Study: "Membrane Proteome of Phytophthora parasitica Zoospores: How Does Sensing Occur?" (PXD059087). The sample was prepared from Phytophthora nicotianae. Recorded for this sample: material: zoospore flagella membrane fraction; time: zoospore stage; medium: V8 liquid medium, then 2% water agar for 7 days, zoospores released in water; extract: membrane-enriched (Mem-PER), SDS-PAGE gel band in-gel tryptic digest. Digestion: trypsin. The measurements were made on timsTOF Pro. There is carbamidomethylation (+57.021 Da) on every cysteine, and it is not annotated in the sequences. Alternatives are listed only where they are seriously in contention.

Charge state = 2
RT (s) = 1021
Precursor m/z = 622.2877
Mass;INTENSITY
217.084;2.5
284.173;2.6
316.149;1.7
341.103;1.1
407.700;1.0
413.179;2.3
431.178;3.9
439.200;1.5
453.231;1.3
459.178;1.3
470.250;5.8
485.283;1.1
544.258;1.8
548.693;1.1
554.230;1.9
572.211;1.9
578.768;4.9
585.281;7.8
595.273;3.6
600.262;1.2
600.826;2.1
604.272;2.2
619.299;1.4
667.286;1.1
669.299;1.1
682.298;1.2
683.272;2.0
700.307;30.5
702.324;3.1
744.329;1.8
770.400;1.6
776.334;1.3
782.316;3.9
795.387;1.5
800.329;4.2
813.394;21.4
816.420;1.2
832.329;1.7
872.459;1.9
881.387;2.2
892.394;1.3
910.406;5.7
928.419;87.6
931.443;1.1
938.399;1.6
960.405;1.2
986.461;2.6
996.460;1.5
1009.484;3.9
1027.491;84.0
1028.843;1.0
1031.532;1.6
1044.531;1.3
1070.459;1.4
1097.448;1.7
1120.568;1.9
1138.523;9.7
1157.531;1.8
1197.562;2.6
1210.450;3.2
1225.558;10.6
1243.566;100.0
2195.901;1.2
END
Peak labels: 217.084 = b2, 284.173 = y2, 316.149 = b3, 431.178 = b4, 453.231 = y3-NH3, 470.250 = y3, 544.258 = b5, 578.768 = y9 2+, 585.281 = y4, 682.298 = y5-H2O, 683.272 = y5-NH3, 700.307 = y5, 795.387 = y6-H2O, 813.394 = y6, 910.406 = y7-H2O, 928.419 = y7, 960.405 = b8, 1009.484 = y8-H2O, 1027.491 = y8, 1097.448 = b9, 1138.523 = y9-H2O, 1243.566 = precursor
Candidates, best first:
* SEVDIDDWHK [confident, 99%]
Formula: C54H78N14O20
Calculated mass: 1242.5517 Da
Error: +7.4 ppm
Intensity explained: 82%
Cleavages seen: 9 of 9
Taxon: Phytophthora nicotianae
Precursor neutral mass: 1242.561 Da
Order taken from the database: none